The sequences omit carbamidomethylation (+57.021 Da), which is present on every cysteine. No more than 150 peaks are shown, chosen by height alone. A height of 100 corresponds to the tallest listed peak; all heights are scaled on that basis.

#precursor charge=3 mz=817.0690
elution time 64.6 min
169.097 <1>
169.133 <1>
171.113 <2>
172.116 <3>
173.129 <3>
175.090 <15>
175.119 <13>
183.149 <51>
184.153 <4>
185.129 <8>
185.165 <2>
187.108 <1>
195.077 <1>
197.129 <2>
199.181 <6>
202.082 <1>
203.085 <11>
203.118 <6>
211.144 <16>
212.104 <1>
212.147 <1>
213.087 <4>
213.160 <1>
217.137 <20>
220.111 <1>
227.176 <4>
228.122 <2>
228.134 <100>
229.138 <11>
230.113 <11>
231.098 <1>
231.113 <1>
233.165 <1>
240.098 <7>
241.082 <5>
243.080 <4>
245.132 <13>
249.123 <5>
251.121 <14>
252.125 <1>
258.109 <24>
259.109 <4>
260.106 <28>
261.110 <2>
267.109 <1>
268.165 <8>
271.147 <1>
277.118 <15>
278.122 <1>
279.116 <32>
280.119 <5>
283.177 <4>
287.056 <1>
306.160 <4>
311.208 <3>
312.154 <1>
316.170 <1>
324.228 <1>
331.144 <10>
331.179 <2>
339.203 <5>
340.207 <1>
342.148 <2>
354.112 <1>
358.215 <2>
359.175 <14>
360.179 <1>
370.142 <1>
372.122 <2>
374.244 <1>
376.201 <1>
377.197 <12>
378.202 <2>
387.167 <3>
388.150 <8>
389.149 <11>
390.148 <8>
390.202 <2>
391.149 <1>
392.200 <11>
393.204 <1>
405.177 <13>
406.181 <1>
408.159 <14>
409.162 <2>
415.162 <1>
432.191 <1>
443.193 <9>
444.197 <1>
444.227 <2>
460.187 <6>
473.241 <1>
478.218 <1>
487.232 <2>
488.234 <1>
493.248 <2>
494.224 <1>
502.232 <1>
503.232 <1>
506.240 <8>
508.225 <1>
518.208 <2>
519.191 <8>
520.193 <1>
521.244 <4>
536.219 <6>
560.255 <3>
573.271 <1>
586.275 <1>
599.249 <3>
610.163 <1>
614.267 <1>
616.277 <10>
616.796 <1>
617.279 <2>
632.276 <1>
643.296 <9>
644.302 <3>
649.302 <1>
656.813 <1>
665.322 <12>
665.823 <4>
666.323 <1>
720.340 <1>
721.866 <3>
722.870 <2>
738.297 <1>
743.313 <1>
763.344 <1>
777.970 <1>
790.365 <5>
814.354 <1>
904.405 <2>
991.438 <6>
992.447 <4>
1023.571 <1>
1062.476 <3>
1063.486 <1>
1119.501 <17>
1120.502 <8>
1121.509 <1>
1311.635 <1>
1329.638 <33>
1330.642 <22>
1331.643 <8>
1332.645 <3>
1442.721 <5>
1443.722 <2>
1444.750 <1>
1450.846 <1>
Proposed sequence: (carb)-LAMQEFMILPIGASNFHEAMR, 85%
Precursor mass error: +4.1 ppm
Bond coverage: 18 of 20
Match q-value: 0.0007
Neutral mass: 2448.185 Da
Fragment matches: 175.119 y1, 228.134 b2, 229.138 b2 iso1, 268.165 internal PIG, 306.160 y2, 324.228 internal ILP, 331.144 internal AMQ, 331.179 a3, 339.203 internal PIGA, 340.207 internal PIGA iso1, 358.215 internal MIL, 359.175 b3, 360.179 b3 iso1, 377.197 y3, 378.202 y3 iso1, 387.167 internal QEF-H2O, 389.149 internal MQE, 390.148 internal EFM-H2O, 391.149 internal EFM-H2O iso1, 392.200 internal FMI, 393.204 internal FMI iso1, 405.177 internal QEF, 406.181 internal QEF iso1, 408.159 internal EFM, 409.162 internal EFM iso1, 460.187 internal AMQE, 487.232 b4, 488.234 b4 iso1, 506.240 y4, 521.244 internal EFMI, 536.219 internal MQEF, 560.255 y10++, 599.249 b5-NH3, 616.277 b5, 616.796 y11++, 617.279 b5 iso1, 643.296 y5, 644.302 y5 iso1, 656.813 y12-NH3++, 665.322 y12++, 665.823 y12++ iso1, 666.323 y12++ iso2, 721.866 y13++, 763.344 b6, 790.365 y6, 904.405 y7, 991.438 y8, 992.447 y8 iso1, 1062.476 y9, 1063.486 y9 iso1, 1119.501 y10, 1120.502 y10 iso1, 1121.509 y10 iso2, 1311.635 y12-H2O, 1329.638 y12, 1330.642 y12 iso1, 1331.643 y12 iso2, 1332.645 y12 iso3, 1442.721 y13, 1443.722 y13 iso1

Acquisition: Proteolytic enzyme: trypsin. Run on Q Exactive, fragmented with HCD.